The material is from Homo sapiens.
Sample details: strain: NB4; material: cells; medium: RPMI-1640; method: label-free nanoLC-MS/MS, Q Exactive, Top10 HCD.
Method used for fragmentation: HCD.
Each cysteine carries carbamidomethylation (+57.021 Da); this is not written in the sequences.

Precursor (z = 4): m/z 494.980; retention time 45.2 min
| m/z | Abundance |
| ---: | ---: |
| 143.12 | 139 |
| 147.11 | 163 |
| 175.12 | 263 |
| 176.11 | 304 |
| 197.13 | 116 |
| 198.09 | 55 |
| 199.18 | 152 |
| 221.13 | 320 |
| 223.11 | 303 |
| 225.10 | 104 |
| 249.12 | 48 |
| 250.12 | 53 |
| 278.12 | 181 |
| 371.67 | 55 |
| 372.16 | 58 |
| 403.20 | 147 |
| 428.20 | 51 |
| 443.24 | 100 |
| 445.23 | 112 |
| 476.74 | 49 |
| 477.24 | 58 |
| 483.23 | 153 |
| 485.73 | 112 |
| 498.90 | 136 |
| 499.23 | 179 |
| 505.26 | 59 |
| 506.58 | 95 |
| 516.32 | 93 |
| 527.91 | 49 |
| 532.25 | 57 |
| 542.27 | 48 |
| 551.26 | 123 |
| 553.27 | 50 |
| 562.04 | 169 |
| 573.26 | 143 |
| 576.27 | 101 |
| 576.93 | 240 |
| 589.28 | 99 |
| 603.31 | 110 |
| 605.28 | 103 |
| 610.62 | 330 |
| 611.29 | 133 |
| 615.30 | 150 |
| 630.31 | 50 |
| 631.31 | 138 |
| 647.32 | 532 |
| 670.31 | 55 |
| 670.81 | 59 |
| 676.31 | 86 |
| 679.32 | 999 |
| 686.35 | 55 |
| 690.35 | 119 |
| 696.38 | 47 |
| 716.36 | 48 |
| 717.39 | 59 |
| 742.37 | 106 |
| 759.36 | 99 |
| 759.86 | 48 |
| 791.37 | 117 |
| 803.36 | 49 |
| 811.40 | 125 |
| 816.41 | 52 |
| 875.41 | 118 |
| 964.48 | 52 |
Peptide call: FTFSHPNRDPM[Oxidation]IDNNR
Reliability: 99%
Matched intensity: 48%
Cleavages seen: 8 of 15
Species: Homo sapiens
Annotation:
175.12	y1
403.20	y3
875.41	y7
679.32	y11(2+)
498.90	y12(3+)
791.37	y13(2+)
527.91	y13(3+)
576.93	y14(3+)
610.62	y15(3+)
249.12	b2
483.23	b4
811.40	y7-CH4SO
647.32	y11-CH4SO(2+)
670.31	y11-H2O(2+)
670.81	y11-NH3(2+)
759.36	y13-CH4SO(2+)
485.73	b8-NH3(2+)
221.13	a2
372.16	internal FSH
499.23	y12(3+) isotope